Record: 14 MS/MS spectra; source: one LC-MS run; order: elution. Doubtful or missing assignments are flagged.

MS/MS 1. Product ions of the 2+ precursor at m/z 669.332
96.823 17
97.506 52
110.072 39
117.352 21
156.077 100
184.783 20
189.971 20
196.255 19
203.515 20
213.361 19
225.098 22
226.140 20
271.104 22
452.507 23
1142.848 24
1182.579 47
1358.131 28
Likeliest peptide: SHVRGSGLTTADH
Est. probability: 90%
Alternative assignments: none close
Mods: none | Elemental formula: C54H88N20O20 | Calculated mass: 1336.6484 Da | Intensity explained: 45%
Interpreted peaks: [(110.072, "imm(H)"), (156.077, "y1+"), (225.098, "b2+"), (271.104, "y2+"), (1182.579, "b12+")]

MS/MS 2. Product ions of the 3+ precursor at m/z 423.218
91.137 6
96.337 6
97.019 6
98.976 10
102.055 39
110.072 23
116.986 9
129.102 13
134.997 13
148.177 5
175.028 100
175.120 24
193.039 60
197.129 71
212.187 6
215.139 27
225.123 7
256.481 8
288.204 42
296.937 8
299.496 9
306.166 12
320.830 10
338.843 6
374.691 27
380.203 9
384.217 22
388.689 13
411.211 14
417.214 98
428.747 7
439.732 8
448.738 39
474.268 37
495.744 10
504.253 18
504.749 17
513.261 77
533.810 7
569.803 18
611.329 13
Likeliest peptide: ELEERHGEIR
Est. probability: 99%
Alternative assignments: none close
Mods: none | Elemental formula: C52H86N18O19 | Calculated mass: 1266.6317 Da | Intensity explained: 58%
Interpreted peaks: [(102.055, "a1+"), (110.072, "imm(H)"), (175.120, "y1+"), (215.139, "a2+"), (225.123, "b2-H2O+"), (288.204, "y2+"), (299.496, "y7+++"), (306.166, "y5++"), (380.203, "y9+++"), (384.217, "y6++"), (388.689, "b6-H2O++"), (417.214, "precursor-H2O+++"), (439.732, "y7-H2O++"), (448.738, "y7++"), (474.268, "y4+"), (504.253, "y8-H2O++"), (504.749, "y8-NH3++"), (513.261, "y8++"), (569.803, "y9++"), (611.329, "y5+")]

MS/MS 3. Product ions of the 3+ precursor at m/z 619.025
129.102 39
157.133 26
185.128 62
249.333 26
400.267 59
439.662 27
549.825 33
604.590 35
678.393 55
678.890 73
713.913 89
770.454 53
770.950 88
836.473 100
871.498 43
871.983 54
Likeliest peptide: IAMLASVAGKDAAQKPKR
Est. probability: 90%
Alternative assignments: none close
Mods: none | Elemental formula: C80H143N25O23S | Calculated mass: 1854.0509 Da | Intensity explained: 67%
Interpreted peaks: [(157.133, "a2+"), (185.128, "b2+"), (400.267, "y3+"), (549.825, "y10++"), (678.393, "y13++"), (678.890, "y13++ M+1"), (713.913, "y14++"), (770.454, "y15++"), (770.950, "y15++ M+1"), (871.498, "y17++")]

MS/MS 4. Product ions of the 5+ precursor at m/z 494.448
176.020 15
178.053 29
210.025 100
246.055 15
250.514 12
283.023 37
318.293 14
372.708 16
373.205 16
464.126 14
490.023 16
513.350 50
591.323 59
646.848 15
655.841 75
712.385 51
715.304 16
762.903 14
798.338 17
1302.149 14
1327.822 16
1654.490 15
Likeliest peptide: AAGGGREEESTLEGERNPDLRPK
Est. probability: 60%
Alternative assignments: none close
Interpreted peaks: [(513.350, "y4+"), (591.323, "y10++"), (655.841, "y11++"), (712.385, "y12++"), (762.903, "y13++")]

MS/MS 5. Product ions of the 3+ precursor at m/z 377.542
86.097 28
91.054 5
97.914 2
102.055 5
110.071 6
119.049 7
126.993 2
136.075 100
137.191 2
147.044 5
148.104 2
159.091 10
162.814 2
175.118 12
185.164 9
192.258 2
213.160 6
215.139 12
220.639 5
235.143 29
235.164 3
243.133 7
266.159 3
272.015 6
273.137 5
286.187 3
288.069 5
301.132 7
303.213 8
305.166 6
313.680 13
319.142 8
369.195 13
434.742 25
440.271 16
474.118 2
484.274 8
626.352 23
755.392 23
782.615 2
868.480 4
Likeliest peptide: YVLEWHKR
Est. probability: 99%
Alternative assignments: none close
Mods: none | Elemental formula: C54H79N15O12 | Calculated mass: 1129.6033 Da | Intensity explained: 84%
Interpreted peaks: [(86.097, "imm(L/I)"), (102.055, "imm(E)"), (110.071, "imm(H)"), (136.075, "imm(Y)"), (159.091, "imm(W)"), (175.118, "y1+"), (185.164, "int VL-CO"), (213.160, "int VL"), (215.139, "int LE-CO"), (220.639, "y3++"), (235.143, "a2+"), (243.133, "int LE"), (266.159, "int HK"), (286.187, "y2-NH3+"), (303.213, "y2+"), (305.166, "y4-NH3++"), (313.680, "y4++"), (369.195, "y5-H2O++"), (434.742, "y6++"), (440.271, "y3+"), (484.274, "y7++"), (626.352, "y4+"), (755.392, "y5+"), (868.480, "y6+")]

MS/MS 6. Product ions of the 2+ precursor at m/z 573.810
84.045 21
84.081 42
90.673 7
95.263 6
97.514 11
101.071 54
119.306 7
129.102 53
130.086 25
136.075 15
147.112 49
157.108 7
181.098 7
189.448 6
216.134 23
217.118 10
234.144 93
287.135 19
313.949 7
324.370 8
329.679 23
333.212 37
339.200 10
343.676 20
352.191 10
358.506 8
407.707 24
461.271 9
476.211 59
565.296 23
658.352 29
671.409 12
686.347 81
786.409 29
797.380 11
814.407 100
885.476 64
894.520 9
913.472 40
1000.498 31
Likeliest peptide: RMGMPIQVSK
Est. probability: 99%
Alternative assignments: none close
Mods: none | Elemental formula: C48H87N15O13S2 | Calculated mass: 1145.6049 Da | Intensity explained: 88%
Interpreted peaks: [(84.045, "imm(Q-NH3)"), (84.081, "imm(K-NH3)"), (101.071, "imm(Q)"), (129.102, "y1-H2O+"), (130.086, "y1-NH3+"), (147.112, "y1+"), (216.134, "y2-H2O+"), (217.118, "y2-NH3+"), (234.144, "y2+"), (287.135, "b5++"), (333.212, "y3+"), (339.200, "int PIQ"), (343.676, "b6++"), (407.707, "b7++"), (461.271, "y4+"), (476.211, "b4+"), (565.296, "precursor-NH3++"), (658.352, "a6+"), (671.409, "y6+"), (686.347, "b6+"), (786.409, "a7+"), (797.380, "b7-NH3+"), (814.407, "b7+"), (885.476, "a8+"), (913.472, "b8+"), (1000.498, "b9+")]

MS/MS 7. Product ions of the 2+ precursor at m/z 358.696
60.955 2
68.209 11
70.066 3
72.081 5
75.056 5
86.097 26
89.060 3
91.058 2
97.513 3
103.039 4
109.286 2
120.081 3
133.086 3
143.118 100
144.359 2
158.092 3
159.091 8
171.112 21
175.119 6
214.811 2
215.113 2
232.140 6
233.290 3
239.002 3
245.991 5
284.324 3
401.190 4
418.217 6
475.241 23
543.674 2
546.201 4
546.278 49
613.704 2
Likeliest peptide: GIAGWGR
Est. probability: 99%
Alternative assignments: none close
Mods: none | Elemental formula: C32H49N11O8 | Calculated mass: 715.3766 Da | Intensity explained: 78%
Interpreted peaks: [(86.097, "imm(L/I)"), (143.118, "a2+"), (158.092, "y1-NH3+"), (159.091, "imm(W)"), (171.112, "b2+"), (175.119, "y1+"), (215.113, "y2-NH3+"), (232.140, "y2+"), (401.190, "y3-NH3+"), (418.217, "y3+"), (475.241, "y4+"), (546.278, "y5+")]

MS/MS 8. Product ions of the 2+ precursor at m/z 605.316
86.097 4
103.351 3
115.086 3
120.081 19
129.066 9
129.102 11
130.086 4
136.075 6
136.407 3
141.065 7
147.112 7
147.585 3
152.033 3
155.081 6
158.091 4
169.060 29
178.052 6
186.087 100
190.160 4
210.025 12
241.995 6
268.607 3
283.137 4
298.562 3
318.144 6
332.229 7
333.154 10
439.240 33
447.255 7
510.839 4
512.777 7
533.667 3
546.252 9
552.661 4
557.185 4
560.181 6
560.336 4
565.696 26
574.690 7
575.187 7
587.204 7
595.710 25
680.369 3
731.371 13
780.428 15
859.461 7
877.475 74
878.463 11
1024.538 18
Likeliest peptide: GQFPGYLDGKK
Est. probability: 99%
Alternative assignments: none close
Mods: none | Elemental formula: C56H84N14O16 | Calculated mass: 1208.6190 Da | Intensity explained: 67%
Interpreted peaks: [(86.097, "imm(L/I)"), (120.081, "imm(F)"), (129.102, "y1-H2O+"), (130.086, "y1-NH3+"), (136.075, "imm(Y)"), (147.112, "y1+"), (155.081, "int PG"), (158.091, "a2+"), (169.060, "b2-NH3+"), (186.087, "b2+"), (318.144, "int PGY"), (332.229, "y3+"), (333.154, "b3+"), (439.240, "y8++"), (447.255, "y4+"), (512.777, "y9++"), (546.252, "int PGYLD"), (560.336, "y5+"), (780.428, "y7+"), (859.461, "y8-H2O+"), (877.475, "y8+"), (1024.538, "y9+")]

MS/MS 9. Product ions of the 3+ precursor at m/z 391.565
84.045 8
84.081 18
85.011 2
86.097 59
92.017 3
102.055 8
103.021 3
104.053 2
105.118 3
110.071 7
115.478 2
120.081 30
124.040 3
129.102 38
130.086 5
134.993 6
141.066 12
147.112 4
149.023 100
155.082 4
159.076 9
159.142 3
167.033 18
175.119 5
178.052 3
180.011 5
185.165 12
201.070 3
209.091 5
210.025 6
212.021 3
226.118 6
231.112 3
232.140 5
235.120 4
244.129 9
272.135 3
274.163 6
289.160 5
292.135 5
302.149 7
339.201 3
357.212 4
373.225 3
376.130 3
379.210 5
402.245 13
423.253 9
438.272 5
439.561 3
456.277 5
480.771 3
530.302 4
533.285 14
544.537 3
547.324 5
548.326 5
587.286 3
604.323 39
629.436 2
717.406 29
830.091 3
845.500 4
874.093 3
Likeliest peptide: IVDKLAMLNR
Est. probability: 99%
Alternative assignments: none close
Mods: none | Elemental formula: C51H93N15O14S | Calculated mass: 1171.6747 Da | Intensity explained: 38%
Interpreted peaks: [(84.081, "imm(K-NH3)"), (86.097, "imm(L/I)"), (104.053, "imm(M)"), (175.119, "y1+"), (185.165, "a2+"), (272.135, "y2-NH3+"), (289.160, "y2+"), (357.212, "int DKL"), (402.245, "y3+"), (423.253, "y7++"), (438.272, "b4-H2O+"), (456.277, "b4+"), (480.771, "y8++"), (530.302, "y9++"), (533.285, "y4+"), (604.323, "y5+"), (717.406, "y6+"), (845.500, "y7+")]

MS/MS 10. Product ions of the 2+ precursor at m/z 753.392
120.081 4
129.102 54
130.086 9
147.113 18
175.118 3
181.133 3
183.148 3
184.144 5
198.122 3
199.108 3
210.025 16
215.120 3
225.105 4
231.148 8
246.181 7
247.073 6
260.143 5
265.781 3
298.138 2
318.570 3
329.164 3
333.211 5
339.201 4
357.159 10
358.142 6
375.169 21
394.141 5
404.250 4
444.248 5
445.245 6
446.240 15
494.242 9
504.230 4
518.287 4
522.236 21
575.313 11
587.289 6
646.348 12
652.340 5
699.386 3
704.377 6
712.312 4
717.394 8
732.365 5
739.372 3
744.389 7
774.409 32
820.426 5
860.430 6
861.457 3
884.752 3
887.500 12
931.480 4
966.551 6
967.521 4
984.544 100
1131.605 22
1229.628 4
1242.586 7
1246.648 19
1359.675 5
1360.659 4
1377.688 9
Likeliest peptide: KMDFPIGAAGNASVK
Est. probability: 99%
Alternative assignments: none close
Mods: none | Elemental formula: C66H108N18O20S | Calculated mass: 1504.7708 Da | Intensity explained: 82% | Source protein: Uncharacterized protein (C3747_29g1005c, A0A2V2X6F9) | Protein's organism: Trypanosoma cruzi
Interpreted peaks: [(120.081, "imm(F)"), (129.102, "y1-H2O+"), (130.086, "y1-NH3+"), (147.113, "y1+"), (246.181, "y2+"), (247.073, "int MD"), (260.143, "b2+"), (333.211, "y3+"), (339.201, "int PIGA"), (357.159, "b3-H2O+"), (358.142, "b3-NH3+"), (375.169, "b3+"), (394.141, "int MDF"), (404.250, "y4+"), (444.248, "y10++"), (494.242, "a4+"), (504.230, "b4-H2O+"), (518.287, "y5+"), (522.236, "b4+"), (575.313, "y6+"), (587.289, "b12++"), (646.348, "y7+"), (699.386, "y8-H2O+"), (704.377, "a6+"), (717.394, "y8+"), (732.365, "b6+"), (744.389, "precursor-H2O++"), (774.409, "y9+"), (860.430, "b8+"), (887.500, "y10+"), (931.480, "b9+"), (966.551, "y11-H2O+"), (967.521, "y11-NH3+"), (984.544, "y11+"), (1131.605, "y12+"), (1229.628, "y13-NH3+"), (1242.586, "b13-H2O+"), (1246.648, "y13+"), (1359.675, "b14+"), (1360.659, "y14-NH3+"), (1377.688, "y14+")]

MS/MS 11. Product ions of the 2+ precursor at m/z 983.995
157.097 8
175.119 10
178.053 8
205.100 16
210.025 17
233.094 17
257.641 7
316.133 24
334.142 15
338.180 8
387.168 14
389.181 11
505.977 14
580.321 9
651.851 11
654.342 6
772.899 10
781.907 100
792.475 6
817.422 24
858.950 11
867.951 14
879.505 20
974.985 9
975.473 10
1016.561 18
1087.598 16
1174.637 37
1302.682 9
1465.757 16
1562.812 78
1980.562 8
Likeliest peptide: TMTAPYQSAHSLVNKYR
Est. probability: 99%
Alternative assignments: none close
Mods: none | Elemental formula: C86H135N25O26S | Calculated mass: 1965.9731 Da | Intensity explained: 88%
Interpreted peaks: [(175.119, "y1+"), (205.100, "a2+"), (233.094, "b2+"), (316.133, "b3-H2O+"), (334.142, "b3+"), (338.180, "y2+"), (387.168, "b4-H2O+"), (389.181, "int PYQ"), (580.321, "y4+"), (651.851, "y11++"), (772.899, "y13-H2O++"), (781.907, "y13++"), (792.475, "y6+"), (817.422, "y14++"), (858.950, "y15-H2O++"), (867.951, "y15++"), (879.505, "y7+"), (974.985, "precursor-H2O++"), (975.473, "precursor-NH3++"), (1016.561, "y8+"), (1087.598, "y9+"), (1174.637, "y10+"), (1302.682, "y11+"), (1465.757, "y12+"), (1562.812, "y13+")]

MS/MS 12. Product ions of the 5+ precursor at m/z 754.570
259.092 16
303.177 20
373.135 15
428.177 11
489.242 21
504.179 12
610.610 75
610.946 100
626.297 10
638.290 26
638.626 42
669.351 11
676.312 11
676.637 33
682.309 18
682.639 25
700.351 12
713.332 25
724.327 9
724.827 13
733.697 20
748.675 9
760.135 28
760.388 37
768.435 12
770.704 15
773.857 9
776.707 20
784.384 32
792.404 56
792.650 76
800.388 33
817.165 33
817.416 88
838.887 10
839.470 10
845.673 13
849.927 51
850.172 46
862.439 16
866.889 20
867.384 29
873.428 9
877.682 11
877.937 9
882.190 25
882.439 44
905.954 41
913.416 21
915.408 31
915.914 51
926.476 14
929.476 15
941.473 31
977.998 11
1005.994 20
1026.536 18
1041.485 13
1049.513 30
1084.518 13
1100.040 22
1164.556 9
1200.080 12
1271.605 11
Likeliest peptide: GGEEMVEGVRGAVVAETSEASGVKDVALQEASHGEQR
Est. probability: 99%
Alternative assignments: none close
Mods: none | Elemental formula: C154H254N48O60S | Calculated mass: 3767.8021 Da | Intensity explained: 24% | Source protein: Uncharacterized protein (C3747_146g35, A0A2V2W7M5) | Protein's organism: Trypanosoma cruzi
Interpreted peaks: [(303.177, "y2+"), (373.135, "b4+"), (489.242, "y4+"), (504.179, "b5+"), (626.297, "y5+"), (713.332, "y6+"), (733.697, "y21+++"), (776.707, "y22+++"), (800.388, "y23+++"), (862.439, "y16++"), (905.954, "y17++"), (913.416, "y8+"), (941.473, "y18++"), (1005.994, "y19++"), (1049.513, "y20++"), (1100.040, "y21++"), (1164.556, "y22++"), (1200.080, "y23++"), (1271.605, "b13+")]

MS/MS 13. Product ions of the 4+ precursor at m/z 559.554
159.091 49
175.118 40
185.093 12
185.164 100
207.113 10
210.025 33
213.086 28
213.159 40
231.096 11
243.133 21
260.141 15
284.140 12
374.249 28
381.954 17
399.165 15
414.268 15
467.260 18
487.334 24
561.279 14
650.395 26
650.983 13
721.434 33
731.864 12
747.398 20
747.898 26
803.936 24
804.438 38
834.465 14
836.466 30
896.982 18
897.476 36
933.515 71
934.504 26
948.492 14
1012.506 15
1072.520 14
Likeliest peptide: VLETWLQRFEPDAYIAKR
Est. probability: 99%
Alternative assignments: none close
Mods: none | Elemental formula: C104H159N27O28 | Calculated mass: 2234.1848 Da | Intensity explained: 76%
Interpreted peaks: [(159.091, "imm(W)"), (175.118, "y1+"), (185.093, "int PD-CO"), (185.164, "a2+"), (213.086, "int PD"), (213.159, "b2+"), (231.096, "int ET"), (243.133, "int LE"), (374.249, "y3+"), (467.260, "y8++"), (487.334, "y4+"), (561.279, "int QRFE"), (650.395, "y5+"), (721.434, "y6+"), (747.398, "y12++"), (747.898, "y12++ M+1"), (803.936, "y13++"), (804.438, "y13++ M+1"), (836.466, "y7+"), (896.982, "y14++"), (897.476, "y14++ M+1"), (933.515, "y8+")]

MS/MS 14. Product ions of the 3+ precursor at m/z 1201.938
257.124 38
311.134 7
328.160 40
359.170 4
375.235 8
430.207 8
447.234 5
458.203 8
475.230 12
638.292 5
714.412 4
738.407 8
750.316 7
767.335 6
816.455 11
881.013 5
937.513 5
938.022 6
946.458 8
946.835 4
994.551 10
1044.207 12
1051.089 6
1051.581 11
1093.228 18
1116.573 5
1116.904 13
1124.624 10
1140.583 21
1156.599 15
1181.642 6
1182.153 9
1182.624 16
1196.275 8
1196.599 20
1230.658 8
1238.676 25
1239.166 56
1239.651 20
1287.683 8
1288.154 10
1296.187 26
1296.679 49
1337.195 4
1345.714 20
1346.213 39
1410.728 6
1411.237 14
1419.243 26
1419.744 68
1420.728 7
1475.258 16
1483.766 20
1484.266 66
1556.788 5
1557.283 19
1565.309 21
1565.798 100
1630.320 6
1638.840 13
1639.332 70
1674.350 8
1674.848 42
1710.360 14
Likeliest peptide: NAAAFYEFVDNNFLNNKRPPVPGGAWPLESLR
Est. probability: 99%
Alternative assignments: none close
Mods: none | Elemental formula: C166H243N45O46 | Calculated mass: 3602.8059 Da | Intensity explained: 61%
Interpreted peaks: [(257.124, "b3+"), (311.134, "b4-NH3+"), (328.160, "b4+"), (375.235, "y3+"), (447.234, "a5+"), (458.203, "b5-NH3+"), (475.230, "b5+"), (638.292, "b6+"), (714.412, "y6+"), (738.407, "y14++"), (750.316, "b7-NH3+"), (767.335, "b7+"), (816.455, "y15++"), (937.513, "y17++"), (938.022, "y17++ M+1"), (994.551, "y18++"), (1051.089, "y19++"), (1051.581, "y19++ M+1"), (1116.573, "y29+++"), (1116.904, "y29+++ M+1"), (1124.624, "y20++"), (1181.642, "y21++"), (1182.153, "y21++ M+1"), (1182.624, "y11+"), (1196.275, "precursor-NH3+++"), (1196.599, "precursor-NH3+++ M+1"), (1238.676, "y22++"), (1296.187, "y23++"), (1296.679, "y23++ M+1"), (1337.195, "y24-NH3++"), (1345.714, "y24++"), (1346.213, "y24++ M+1"), (1410.728, "y25-NH3++"), (1411.237, "y25-NH3++ M+1"), (1419.243, "y25++"), (1419.744, "y25++ M+1"), (1475.258, "y26-NH3++"), (1483.766, "y26++"), (1484.266, "y26++ M+1"), (1556.788, "y27-NH3++"), (1565.309, "y27++"), (1630.320, "y28-NH3++"), (1638.840, "y28++"), (1674.350, "y29++")]

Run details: The study covers Leishmania tarentolae and Trypanosoma cruzi cruzi. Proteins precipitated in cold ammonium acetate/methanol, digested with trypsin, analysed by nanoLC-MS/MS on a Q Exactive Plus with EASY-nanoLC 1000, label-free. Digested with trypsin.